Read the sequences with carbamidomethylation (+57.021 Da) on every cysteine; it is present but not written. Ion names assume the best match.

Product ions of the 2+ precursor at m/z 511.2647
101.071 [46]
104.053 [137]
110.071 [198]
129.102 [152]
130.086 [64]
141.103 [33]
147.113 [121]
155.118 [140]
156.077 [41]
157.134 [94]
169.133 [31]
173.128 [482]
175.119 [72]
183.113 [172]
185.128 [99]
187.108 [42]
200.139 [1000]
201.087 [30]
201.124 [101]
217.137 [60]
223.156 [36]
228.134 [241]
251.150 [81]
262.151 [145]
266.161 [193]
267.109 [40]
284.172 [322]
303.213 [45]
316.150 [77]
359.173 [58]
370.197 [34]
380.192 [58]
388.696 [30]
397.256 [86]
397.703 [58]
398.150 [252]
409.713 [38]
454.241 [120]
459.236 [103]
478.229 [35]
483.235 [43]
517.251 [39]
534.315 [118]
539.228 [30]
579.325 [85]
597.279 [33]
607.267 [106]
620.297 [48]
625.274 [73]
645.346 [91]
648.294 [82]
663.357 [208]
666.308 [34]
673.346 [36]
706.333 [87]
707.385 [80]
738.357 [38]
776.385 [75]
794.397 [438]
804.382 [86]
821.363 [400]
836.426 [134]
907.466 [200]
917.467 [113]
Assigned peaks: y1 +K = 147.113 | y2 +H = 284.172 | y3 +I = 397.256 | y4 +H = 534.315 | y5 +E = 663.357 | y6 +M = 794.397 | y6^2 = 397.703 | y7^2 +L = 454.241 | b2 +NL = 228.134 | b3 +M = 359.173 | b5 +EH = 625.274 | b6 +I = 738.357 | y1-H2O = 129.102 | y1-NH3 = 130.086 | y2-H2O = 266.161 | y5-H2O = 645.346 | y6-H2O = 776.385 | y6-H2O^2 = 388.696 | b5-H2O = 607.267 | a2 = 200.139 | a5 = 597.279 | internal HI-CO = 223.156 | internal HI = 251.150 | internal EH = 267.109 | internal EHI = 380.192 | internal MEH = 398.150 | internal EHIH = 517.251 | immonium M = 104.053 | immonium H = 110.071
Assignment: NLMEHIHK - high
Molecular formula: C44H72N14O12S; Monoisotopic mass: 1020.5175 Da; Intensity explained: 57%; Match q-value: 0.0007; Precursor neutral mass: 1020.515 Da

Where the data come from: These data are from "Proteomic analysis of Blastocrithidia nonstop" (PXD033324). Proteomic analysis of the trypanosomatid Blastocrithidia nonstop (strain p57), which uses an unusual genetic code, was carried out to confirm that in-frame stop codons are translated. there are no comparison groups. Conditions of this sample: organism: Blastocrithidia nonstop; strain: p57; material: cells; extract: tryptic peptides (FASP). The peptides come from proteins digested with trypsin. Spectra were acquired by HCD fragmentation; the instrument was LTQ Orbitrap Elite.